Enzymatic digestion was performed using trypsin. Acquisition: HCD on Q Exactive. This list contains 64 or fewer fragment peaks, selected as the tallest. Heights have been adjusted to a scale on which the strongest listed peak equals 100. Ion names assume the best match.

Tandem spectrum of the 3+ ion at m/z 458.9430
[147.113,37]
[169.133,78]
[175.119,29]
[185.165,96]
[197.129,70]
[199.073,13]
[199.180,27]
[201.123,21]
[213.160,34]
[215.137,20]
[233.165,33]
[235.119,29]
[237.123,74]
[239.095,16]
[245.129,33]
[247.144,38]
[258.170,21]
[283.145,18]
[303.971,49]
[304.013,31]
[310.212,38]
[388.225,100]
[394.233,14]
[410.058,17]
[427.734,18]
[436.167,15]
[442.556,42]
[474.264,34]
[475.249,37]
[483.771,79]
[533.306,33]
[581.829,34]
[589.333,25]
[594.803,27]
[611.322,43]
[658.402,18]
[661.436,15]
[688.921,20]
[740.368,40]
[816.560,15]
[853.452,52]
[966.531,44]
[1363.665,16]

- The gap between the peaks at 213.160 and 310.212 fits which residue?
  The peaks are 97.052 apart, matching proline (P) with residue mass 97.053.

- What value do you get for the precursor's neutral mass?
  1373.807 Da, i.e. (m/z − 1.00728) × 3.

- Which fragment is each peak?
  {"175.119": "y1", "185.165": "a2", "213.160": "b2", "310.212": "b3", "388.225": "y10 3+", "474.264": "y4", "483.771": "y8 2+", "533.306": "y9 2+", "581.829": "y10 2+", "611.322": "y5", "740.368": "y6", "853.452": "y7", "966.531": "y8"}

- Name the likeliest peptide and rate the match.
  IVPVLLEHGLER
P(correct): 99%
Competing matches: none